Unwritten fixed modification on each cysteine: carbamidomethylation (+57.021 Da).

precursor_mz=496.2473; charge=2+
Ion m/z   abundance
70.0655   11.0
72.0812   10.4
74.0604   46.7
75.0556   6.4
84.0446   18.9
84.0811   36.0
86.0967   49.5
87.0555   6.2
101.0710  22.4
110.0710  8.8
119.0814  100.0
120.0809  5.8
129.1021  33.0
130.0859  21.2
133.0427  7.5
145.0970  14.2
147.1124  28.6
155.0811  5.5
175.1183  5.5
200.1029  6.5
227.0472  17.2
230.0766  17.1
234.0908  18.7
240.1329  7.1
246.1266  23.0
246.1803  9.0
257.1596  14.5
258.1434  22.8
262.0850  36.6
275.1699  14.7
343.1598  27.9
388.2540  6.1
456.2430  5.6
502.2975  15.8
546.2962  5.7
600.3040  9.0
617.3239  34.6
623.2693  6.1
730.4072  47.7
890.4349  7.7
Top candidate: TCIDNLQK
ID confidence: confident
PTMs: only the fixed ones | Molecular formula: C40H70N12O15S | Calculated mass: 990.4804 Da | Bond coverage: 7 of 7 | Taxon: Mytilus edulis | Precursor neutral mass: 990.480 Da
Annotation: 147.1124 is y(1)+ +K, 275.1699 is y(2)+ +Q, 388.2540 is y(3)+ +L, 502.2975 is y(4)+ +N, 617.3239 is y(5)+ +D, 730.4072 is y(6)+ +I, 890.4349 is y(7)+ +C, 262.0850 is b(2)+ +TC, 129.1021 is y(1)-H2O+, 130.0859 is y(1)-NH3+, 257.1596 is y(2)-H2O+, 258.1434 is y(2)-NH3+, 74.0604 is a(1)+, 234.0908 is a(2)+, 230.0766 is int. DN, 343.1598 is int. IDN, 456.2430 is int. IDNL, 84.0446 is imm. Q-NH3, 84.0811 is imm. K-NH3, 86.0967 is imm. L/I, 87.0555 is imm. N, 101.0710 is imm. Q, 133.0427 is imm. C(cam)

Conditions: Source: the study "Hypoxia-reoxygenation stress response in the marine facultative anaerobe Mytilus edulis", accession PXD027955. Sample organism: Mytilus edulis. Sample conditions: material: digestive gland mitochondria; extract: phosphoprotein enrichment; treatment: normoxic control. The peptides come from proteins digested with trypsin. The measurements were made on Q Exactive.